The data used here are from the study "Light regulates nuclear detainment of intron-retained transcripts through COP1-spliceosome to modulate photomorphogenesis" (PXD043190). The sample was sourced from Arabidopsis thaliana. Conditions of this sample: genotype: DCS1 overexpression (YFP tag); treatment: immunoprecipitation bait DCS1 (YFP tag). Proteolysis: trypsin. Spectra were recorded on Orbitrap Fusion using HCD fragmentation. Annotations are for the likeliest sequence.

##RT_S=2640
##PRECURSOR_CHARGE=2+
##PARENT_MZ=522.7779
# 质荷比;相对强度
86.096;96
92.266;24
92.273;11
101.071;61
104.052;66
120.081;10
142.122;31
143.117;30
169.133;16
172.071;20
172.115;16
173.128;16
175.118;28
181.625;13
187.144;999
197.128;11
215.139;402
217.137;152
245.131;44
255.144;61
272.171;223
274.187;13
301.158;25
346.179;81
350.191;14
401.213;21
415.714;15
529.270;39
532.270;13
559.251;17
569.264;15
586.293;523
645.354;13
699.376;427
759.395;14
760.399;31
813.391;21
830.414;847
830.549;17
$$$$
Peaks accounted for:
ion	m/z
y1	175.118
y2	272.171
y3	401.213
y4	529.270
y5	586.293
y6	699.376
y6^2	350.191
y7	830.414
y7^2	415.714
b2	215.139
b3	346.179
y2-17	255.144
y5-17	569.264
y7-17	813.391
b2-18	197.128
a2	187.144
int IM-28	217.137
int IM	245.131
immonium L/I	86.096
immonium Q	101.071
immonium M	104.052
Peptide candidates:
1. TIMLGQEPR | 99%
Modifications: none; Molecular formula: C44H77N13O14S; Precursor error: -2.0 ppm; Bond coverage: 7 of 8; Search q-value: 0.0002; Cleavage: one end was not made by the enzyme; Residues the ladder does not order: T1-I2